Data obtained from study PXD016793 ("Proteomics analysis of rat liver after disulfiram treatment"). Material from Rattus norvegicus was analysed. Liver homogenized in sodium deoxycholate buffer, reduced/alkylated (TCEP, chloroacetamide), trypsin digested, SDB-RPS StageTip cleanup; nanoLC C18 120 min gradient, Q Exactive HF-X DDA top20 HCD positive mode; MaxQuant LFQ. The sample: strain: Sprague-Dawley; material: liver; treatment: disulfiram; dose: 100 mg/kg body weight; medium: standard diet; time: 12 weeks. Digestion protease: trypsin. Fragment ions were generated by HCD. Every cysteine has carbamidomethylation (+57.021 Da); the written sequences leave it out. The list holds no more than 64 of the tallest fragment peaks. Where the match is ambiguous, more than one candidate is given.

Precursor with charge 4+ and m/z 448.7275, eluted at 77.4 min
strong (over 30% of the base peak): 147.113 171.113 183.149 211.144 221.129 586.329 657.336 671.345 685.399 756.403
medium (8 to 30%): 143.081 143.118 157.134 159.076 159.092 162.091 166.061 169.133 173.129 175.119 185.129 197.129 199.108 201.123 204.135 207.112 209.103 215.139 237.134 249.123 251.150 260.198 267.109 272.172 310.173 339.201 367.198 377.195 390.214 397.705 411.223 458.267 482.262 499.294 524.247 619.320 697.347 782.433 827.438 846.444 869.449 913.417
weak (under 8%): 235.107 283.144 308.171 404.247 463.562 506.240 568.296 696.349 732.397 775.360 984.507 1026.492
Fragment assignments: 147.113 is y1, 207.112 is y5^3+, 235.107 is b2, 310.173 is y2, 411.223 is y3, 482.262 is y4, 619.320 is y5, 732.397 is y6, 846.444 is y7
Peptide: FSAVHEFQNLHATYK
Confidence in the match: 90%
Modified residues: none
Elemental formula: C83H118N22O23
Calculated monoisotopic mass: 1790.8740 Da
Observed mass: 1790.881 Da
Order not shown by the fragments: F1-S2, A3-Q8